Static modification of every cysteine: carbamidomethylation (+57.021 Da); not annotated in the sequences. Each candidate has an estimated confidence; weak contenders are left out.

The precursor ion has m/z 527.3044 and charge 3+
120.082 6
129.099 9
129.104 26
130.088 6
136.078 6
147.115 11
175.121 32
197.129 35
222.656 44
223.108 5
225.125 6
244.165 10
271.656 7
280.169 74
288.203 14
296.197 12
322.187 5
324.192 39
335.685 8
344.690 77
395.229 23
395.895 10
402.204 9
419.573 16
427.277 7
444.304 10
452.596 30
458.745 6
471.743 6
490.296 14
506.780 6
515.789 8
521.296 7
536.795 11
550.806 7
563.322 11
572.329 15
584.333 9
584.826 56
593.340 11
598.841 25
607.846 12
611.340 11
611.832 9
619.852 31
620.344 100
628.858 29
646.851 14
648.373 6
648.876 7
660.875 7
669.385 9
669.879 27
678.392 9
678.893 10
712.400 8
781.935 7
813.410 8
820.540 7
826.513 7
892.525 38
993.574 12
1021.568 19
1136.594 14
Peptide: (pyro)-QLVALLRDEDRLR (confidence 0.99)
Mods: cyclisation to pyroglutamate on the N-terminus; Chemical formula: C68H118N22O21; Monoisotopic mass: 1578.8842 Da; Precursor error: +4.5 ppm; Intensity explained: 76%; Backbone bonds with an ion: 10 of 12; Protein: Epsin-1 (EPN1, Q9Y6I3); Species: Homo sapiens; Neutral mass: 1578.891 Da; Order taken from the database: Q1-L2, L6-R7
Fragment matches: y1 at 175.121, y2 at 288.203, y3 at 444.304, y3(2+) at 222.656, y4(2+) at 280.169, y5(2+) at 344.690, y6(2+) at 402.204, y8(2+) at 536.795, y9(2+) at 593.340, y10(2+) at 628.858, y10(3+) at 419.573, y11(2+) at 678.392, y11(3+) at 452.596, b2 at 225.125, b3 at 324.192, b4 at 395.229, b8 at 892.525, b9 at 1021.568, b10 at 1136.594, b11(2+) at 646.851, y3-NH3 at 427.277, y4-NH3(2+) at 271.656, y5-H2O(2+) at 335.685, y7-NH3(2+) at 471.743, y9-H2O(2+) at 584.333, y9-NH3(2+) at 584.826, y10-H2O(2+) at 619.852, y10-NH3(2+) at 620.344, y11-H2O(2+) at 669.385, y11-NH3(2+) at 669.879, a2 at 197.129, a3 at 296.197, a9 at 993.574, precursor-H2O(3+) at 521.296, y11(2+)+i at 678.893

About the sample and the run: The analysed material came from Homo sapiens. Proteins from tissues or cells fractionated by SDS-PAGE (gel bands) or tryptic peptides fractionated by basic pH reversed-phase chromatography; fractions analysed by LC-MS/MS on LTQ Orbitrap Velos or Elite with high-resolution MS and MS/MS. Cleavage enzyme: trypsin. Dissociation method: HCD.